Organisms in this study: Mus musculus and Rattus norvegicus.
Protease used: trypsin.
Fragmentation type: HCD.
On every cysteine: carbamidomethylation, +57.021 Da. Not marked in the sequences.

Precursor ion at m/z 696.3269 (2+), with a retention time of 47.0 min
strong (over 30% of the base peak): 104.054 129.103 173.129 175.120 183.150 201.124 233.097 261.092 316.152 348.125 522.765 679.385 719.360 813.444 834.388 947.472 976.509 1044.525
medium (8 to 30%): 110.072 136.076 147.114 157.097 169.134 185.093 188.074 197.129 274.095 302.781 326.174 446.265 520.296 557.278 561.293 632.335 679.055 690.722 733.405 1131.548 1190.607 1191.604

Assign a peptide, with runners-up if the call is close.
MESPIDSADDLAK [confident]

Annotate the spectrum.
104.054 (immonium M), 129.103 (y1-H2O), 147.114 (y1), 157.097 (internal SP-CO), 185.093 (internal SP), 201.124 (y2-NH3), 233.097 (a2), 261.092 (b2), 326.174 (internal PID), 348.125 (b3), 446.265 (y4), 522.765 (y10^2), 557.278 (y11-H2O^2), 561.293 (y5), 632.335 (y6), 719.360 (y7), 834.388 (y8), 947.472 (y9), 1044.525 (y10), 1131.548 (y11)
Likely also present: TVDVYGHVTLMR [z=2] - 175.120 (y1), 316.152 (b3), 520.296 (y4), 813.444 (y7), 976.509 (y8), 1190.607 (y10)